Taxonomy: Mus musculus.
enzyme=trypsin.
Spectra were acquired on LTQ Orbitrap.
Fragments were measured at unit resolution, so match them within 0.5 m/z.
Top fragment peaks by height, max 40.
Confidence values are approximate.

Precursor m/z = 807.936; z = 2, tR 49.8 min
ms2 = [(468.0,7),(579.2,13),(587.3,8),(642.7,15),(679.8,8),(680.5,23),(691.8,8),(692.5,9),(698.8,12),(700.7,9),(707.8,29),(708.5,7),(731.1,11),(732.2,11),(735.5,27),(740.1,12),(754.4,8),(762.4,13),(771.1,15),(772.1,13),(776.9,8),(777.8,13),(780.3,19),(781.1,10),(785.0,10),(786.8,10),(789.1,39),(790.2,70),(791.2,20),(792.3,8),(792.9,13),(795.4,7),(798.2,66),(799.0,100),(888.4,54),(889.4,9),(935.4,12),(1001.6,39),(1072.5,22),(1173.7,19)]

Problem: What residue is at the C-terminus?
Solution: R (arginine).

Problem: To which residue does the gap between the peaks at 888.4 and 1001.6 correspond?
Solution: The step is 113.2; leucine or isoleucine (L/I) has residue mass 113.1 and matches it.

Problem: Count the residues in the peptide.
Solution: It has 15 residues.

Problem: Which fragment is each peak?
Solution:
579.2  y5
680.5  y6
888.4  y8
1001.6  y9
1072.5  y10
1173.7  y11
587.3  y11^2
707.8  y13^2
935.4  b9
780.3  b8-18
799.0  p-18^2
781.1  b8-18 13C
889.4  y8 13C

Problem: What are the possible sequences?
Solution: AELQTALAHTQQAAR[Label:13C(6)] (99%)

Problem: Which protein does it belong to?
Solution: Golgin subfamily A member 2 (Golga2, Q921M4), residues 231 to 245.

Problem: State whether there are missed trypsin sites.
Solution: Missed cleavages: none.